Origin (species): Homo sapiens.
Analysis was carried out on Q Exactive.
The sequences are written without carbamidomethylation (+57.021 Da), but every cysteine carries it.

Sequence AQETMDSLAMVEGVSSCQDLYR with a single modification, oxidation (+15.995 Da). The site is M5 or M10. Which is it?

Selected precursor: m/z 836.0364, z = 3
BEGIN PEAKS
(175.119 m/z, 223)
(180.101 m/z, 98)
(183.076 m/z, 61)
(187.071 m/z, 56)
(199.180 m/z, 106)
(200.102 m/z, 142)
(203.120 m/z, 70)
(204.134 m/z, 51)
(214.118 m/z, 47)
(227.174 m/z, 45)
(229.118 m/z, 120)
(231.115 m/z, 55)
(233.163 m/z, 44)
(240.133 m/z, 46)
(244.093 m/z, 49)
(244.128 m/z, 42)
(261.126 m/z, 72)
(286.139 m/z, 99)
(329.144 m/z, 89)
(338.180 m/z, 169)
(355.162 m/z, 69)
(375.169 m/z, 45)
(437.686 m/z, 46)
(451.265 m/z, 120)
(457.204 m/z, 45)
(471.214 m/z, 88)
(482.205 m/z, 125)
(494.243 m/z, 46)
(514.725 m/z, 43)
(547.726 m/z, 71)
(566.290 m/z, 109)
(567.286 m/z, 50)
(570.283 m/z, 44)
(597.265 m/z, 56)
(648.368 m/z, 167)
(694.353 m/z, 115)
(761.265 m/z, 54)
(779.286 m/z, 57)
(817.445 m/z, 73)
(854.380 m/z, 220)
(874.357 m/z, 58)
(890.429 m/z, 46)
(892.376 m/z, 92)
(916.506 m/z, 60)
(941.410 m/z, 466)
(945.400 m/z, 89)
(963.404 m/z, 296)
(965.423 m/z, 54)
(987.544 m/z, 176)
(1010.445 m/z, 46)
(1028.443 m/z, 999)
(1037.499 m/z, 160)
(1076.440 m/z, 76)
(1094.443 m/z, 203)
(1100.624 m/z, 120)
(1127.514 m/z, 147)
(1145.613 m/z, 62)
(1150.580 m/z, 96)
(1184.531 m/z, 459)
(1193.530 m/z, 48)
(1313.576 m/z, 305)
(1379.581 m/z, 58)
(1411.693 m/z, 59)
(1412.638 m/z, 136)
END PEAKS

Site = M5; peptide = AQETM[Oxidation]DSLAMVEGVSSCQDLYR. Agreement with b7+ at 779.286, b8+ at 892.376 and b9+ at 963.404 is found for M5 but not for M10.

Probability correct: 99%
Labelled peaks: y1+ (175.119); b2-NH3+ (183.076); int EG (187.071); b2+ (200.102); int MV-CO (203.120); int VE (229.118); int MV (231.115); int QD (244.093); int GVS (244.128); int VEG (286.139); b3+ (329.144); y2+ (338.180); y3+ (451.265); y7++ (471.214); y8++ (514.725); y4+ (566.290); y4+ isotope (567.286); y5+ (694.353); b7-H2O+ (761.265); b7+ (779.286); y6+ (854.380); b8-H2O+ (874.357); b8+ (892.376); y7+ (941.410); b9-H2O+ (945.400); b9+ (963.404); y17++ (965.423); y8-H2O+ (1010.445); y8+ (1028.443); b10-H2O+ (1076.440); b10+ (1094.443); y9+ (1127.514); y10+ (1184.531); y11+ (1313.576); b13+ (1379.581); y12+ (1412.638)